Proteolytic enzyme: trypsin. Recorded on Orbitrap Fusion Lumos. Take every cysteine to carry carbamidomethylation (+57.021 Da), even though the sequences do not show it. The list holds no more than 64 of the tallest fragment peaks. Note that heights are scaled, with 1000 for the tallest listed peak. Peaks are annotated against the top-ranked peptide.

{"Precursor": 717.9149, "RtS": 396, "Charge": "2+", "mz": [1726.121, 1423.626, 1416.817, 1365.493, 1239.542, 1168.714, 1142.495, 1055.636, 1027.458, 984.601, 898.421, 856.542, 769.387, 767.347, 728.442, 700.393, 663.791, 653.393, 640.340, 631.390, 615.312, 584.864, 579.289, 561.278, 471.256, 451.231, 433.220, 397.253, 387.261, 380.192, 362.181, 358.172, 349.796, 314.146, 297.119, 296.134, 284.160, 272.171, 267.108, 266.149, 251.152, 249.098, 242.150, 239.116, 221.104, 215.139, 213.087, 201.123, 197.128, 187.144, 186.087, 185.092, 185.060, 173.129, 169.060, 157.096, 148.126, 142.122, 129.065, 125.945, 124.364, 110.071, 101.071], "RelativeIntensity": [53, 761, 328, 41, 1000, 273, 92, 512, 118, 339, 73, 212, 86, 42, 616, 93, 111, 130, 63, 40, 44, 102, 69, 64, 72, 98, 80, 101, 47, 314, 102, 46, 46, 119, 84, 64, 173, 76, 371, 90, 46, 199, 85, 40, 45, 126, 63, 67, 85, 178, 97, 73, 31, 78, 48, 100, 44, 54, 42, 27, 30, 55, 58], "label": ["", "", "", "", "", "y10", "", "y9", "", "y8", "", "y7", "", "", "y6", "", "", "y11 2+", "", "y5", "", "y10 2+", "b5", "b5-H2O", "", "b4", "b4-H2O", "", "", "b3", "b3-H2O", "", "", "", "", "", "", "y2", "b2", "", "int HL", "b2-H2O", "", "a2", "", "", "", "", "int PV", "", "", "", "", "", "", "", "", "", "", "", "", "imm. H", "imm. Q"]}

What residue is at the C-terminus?
That is arginine (R).

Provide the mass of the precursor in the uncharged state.
1433.815 Da, from (m/z − 1.00728) × 2.

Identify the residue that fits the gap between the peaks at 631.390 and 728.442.
The spacing comes out at 97.052. That corresponds to proline (P), residue mass 97.053.

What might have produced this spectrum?
EHLAQKPVFLPR [confident, 99%]

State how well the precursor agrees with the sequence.
Theoretical m/z 717.9144; mass error +0.6 ppm.

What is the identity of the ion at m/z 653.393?
The ion y11 2+ accounts for m/z 653.393: the last 11 residues (HLAQKPVFLPR), charge 2+.